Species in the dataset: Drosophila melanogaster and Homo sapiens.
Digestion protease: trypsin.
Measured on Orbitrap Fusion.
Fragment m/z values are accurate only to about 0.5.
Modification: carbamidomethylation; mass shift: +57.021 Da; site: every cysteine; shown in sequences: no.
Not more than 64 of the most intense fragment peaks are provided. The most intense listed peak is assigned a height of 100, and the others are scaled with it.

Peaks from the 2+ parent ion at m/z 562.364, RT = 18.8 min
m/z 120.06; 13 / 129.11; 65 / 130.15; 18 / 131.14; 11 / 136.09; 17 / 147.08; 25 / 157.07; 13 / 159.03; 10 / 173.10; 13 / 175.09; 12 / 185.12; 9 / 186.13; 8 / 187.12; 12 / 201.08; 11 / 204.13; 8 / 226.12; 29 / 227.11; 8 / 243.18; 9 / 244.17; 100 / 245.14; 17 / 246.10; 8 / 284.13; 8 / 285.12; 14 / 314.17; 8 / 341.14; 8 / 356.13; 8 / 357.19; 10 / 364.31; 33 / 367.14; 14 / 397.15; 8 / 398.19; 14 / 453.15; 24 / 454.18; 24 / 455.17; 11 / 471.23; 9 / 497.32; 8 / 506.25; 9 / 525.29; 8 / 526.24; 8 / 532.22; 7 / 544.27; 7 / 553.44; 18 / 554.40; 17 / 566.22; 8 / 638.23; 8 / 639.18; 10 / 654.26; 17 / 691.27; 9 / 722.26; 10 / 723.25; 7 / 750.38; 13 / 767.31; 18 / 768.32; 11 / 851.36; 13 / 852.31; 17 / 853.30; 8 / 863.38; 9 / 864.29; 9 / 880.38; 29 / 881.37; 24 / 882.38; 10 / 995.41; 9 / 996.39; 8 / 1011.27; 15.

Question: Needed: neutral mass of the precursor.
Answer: Neutral mass: 1122.713 Da; formula: (m/z − 1.00728) × 2.

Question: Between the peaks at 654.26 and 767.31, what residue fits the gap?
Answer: A difference of 113.05 is observed; it matches leucine or isoleucine (L/I), residue mass 113.08.

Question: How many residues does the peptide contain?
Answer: Residues: 10.

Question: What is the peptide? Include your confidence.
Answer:
* KNALQVLIPK [very strong]

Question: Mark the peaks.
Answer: {"129.11": "y1-H2O", "147.08": "y1", "226.12": "b2-NH3 or y2-H2O", "243.18": "b2", "244.17": "y2", "285.12": "y5(2+)", "314.17": "b3", "357.19": "y3", "453.15": "y4-NH3", "553.44": "prec-H2O(2+)", "654.26": "b6", "750.38": "b7-NH3", "767.31": "b7", "768.32": "b7 isotope", "880.38": "b8", "995.41": "y9"}

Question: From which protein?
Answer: Exosome complex exonuclease RRP44 (Dis3-RA, I1WYH0, Drosophila melanogaster), residues 888 to 897 (shared; other genes: 1).

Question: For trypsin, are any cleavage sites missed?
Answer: Missed cleavage count: 1; located after K1.

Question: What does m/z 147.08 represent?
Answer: Ion y1 is the peak at m/z 147.08: the last residue (K), charge 1+.

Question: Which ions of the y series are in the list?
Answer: y1, y2, y3, y5 and y9.